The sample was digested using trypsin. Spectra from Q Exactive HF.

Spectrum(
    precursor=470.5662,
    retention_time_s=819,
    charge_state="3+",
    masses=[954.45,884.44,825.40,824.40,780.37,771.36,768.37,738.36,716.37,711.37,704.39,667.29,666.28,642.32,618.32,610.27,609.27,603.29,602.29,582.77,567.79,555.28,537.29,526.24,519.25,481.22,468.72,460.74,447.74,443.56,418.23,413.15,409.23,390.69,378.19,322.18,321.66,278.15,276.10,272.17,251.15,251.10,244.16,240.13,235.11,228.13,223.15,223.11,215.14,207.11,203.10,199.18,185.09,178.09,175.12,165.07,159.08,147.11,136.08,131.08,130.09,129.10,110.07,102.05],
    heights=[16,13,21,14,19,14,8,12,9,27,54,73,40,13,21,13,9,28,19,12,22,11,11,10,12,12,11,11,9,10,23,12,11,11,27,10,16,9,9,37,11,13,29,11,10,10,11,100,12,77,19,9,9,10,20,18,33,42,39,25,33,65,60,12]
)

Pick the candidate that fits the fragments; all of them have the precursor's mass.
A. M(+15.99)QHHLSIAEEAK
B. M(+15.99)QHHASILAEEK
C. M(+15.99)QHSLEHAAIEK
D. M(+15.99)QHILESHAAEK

D

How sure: high, 99%
Labelled peaks: 102.05 (E immonium) | 110.07 (H immonium) | 129.10 (y1-H2O+) | 130.09 (y1-NH3+) | 147.11 (y1+) | 276.10 (b2+) | 278.15 (y5++) | 321.66 (y6++) | 413.15 (b3+) | 418.23 (y4+) | 526.24 (b4+) | 555.28 (y5+) | 567.79 (y10++) | 642.32 (y6+) | 768.37 (b6+) | 771.36 (y7+) | 884.44 (y8+)